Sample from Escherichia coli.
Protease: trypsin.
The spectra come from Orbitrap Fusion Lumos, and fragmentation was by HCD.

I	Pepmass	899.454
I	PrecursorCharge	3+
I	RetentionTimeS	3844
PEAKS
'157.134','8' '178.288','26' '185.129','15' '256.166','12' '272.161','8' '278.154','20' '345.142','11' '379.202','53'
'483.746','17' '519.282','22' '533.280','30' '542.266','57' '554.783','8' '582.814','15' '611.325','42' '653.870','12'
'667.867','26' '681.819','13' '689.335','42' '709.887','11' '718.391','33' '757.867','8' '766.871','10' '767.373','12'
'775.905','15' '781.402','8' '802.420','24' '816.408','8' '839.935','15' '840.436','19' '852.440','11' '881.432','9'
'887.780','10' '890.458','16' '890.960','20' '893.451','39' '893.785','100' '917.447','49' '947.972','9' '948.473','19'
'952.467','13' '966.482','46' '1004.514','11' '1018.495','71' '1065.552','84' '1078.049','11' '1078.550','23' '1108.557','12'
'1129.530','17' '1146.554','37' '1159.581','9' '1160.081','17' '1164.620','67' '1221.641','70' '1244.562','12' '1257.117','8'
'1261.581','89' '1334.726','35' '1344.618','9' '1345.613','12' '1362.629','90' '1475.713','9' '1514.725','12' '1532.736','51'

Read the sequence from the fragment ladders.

The 3+ precursor at m/z 899.454 corresponds to a neutral mass of 2695.340 Da.

y series (read from the C-terminus; start 19.018, water plus a proton):
y2 278.154: +259.136 = a gap, perhaps K + M
y3 379.202: +101.048 = T
y4 542.266: +163.064 = Y
y5 689.335: +147.069 = F
y6 802.420: +113.085 = L/I
y7 917.447: +115.027 = D
y8 1018.495: +101.048 = T
y9 1146.554: +128.059 = Q
y10 1261.581: +115.027 = D
y11 1362.629: +101.048 = T
y12 1475.713: +113.084 = L/I
y13 1532.736: +57.023 = G
Last y ion to whole peptide (MH+): 1163.61 = a stretch of undetermined residues

Stepping through the b ions from the N-terminus, beginning from a proton (1.007):
b2 185.129: +184.122 = a gap, perhaps A + L/I
b3 256.166: +71.037 = A
b(n) 781.402: +525.236 = a stretch of undetermined residues
b(n) 852.440: +71.038 = A
b(n) 966.482: +114.042 = N
b(n) 1065.552: +99.070 = V
b(n) 1164.620: +99.068 = V
b(n) 1221.641: +57.021 = G
b(n) 1334.726: +113.085 = L/I

These steps get as far as {184.122}A{525.236}ANVVGLTDQTDLFYT{259.136}, leaving the gaps open. L stands for leucine or isoleucine, which have the same mass.

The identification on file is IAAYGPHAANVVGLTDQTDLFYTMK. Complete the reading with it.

- IA: calculated 184.121, observed 184.122
- YGPHA: calculated 525.234, observed 525.236
- MK: calculated 259.135, observed 259.136
The peptide's calculated mass is 2695.332 Da.

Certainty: 99%
Fragment ions:
157.134,a2
185.129,b2
256.166,b3
272.161,int GLT
278.154,y2
345.142,int TDQ
379.202,y3
483.746,b10++
533.280,b11++
542.266,y4
582.814,b12++
611.325,b13++
667.867,b14++
681.819,y11++
689.335,y5
718.391,b15++
757.867,y13-H2O++
766.871,y13++
767.373,y13++ 13C
775.905,b16++
781.402,b8
802.420,y6
816.408,y14++
839.935,b17++
840.436,b17++ 13C
852.440,b9
890.458,b18++
890.960,b18++ 13C
893.451,p-H2O+++
893.785,p-NH3+++
917.447,y7
947.972,b19++
948.473,b10-H2O
966.482,b10
1004.514,b20++
1018.495,y8
1065.552,b11
1078.049,b21++
1078.550,b21++ 13C
1129.530,y9-NH3
1146.554,y9
1159.581,b22++
1160.081,b22++ 13C
1164.620,b12
1221.641,b13
1244.562,y10-NH3
1261.581,y10
1334.726,b14
1344.618,y11-H2O
1345.613,y11-NH3
1362.629,y11
1475.713,y12
1514.725,y13-H2O
1532.736,y13